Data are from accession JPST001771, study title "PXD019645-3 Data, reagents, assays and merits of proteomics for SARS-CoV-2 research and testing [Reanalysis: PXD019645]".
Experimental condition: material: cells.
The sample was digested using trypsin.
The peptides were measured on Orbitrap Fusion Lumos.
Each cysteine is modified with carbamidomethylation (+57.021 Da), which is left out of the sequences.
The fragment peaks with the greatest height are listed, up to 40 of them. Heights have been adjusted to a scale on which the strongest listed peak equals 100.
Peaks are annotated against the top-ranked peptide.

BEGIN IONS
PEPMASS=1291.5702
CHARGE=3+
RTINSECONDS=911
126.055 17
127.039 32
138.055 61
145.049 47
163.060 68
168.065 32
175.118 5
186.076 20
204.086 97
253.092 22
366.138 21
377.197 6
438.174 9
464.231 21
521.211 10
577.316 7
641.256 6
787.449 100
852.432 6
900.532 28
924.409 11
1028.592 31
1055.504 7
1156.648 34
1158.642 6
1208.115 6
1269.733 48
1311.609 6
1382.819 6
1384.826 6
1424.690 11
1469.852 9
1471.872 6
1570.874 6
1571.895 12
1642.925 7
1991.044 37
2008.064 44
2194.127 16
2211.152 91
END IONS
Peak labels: 787.449 -> y7, 204.086 -> oxonium HexNAc, 2211.152 -> Y1, 138.055 -> oxonium HexNAc fragment, 1269.733 -> y11, 2008.064 -> Y0, 1156.648 -> y10, 168.065 -> oxonium HexNAc-2H2O, 1028.592 -> y9, 900.532 -> y8, 253.092 -> b2, 366.138 -> oxonium HexHexNAc, 464.231 -> y4, 186.076 -> oxonium HexNAc-H2O, 521.211 -> b5-H2O, 438.174 -> b4, 1469.852 -> y13, 577.316 -> y5, 377.197 -> y3, 1382.819 -> y12, 175.118 -> y1
Peptide: DHN(HexNAc2Hex9)ATSILQQLPLLSAMR
Estimated confidence: 0.90
Modified residues: an N-glycan of composition HexNAc2Hex9 on N3 | Chemical formula: C156H262N28O82S | Calculated monoisotopic mass: 3871.6913 Da | Intensity explained: 69% | Backbone bonds with an ion: 13 of 17 | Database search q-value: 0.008 | Measured neutral mass: 3871.689 Da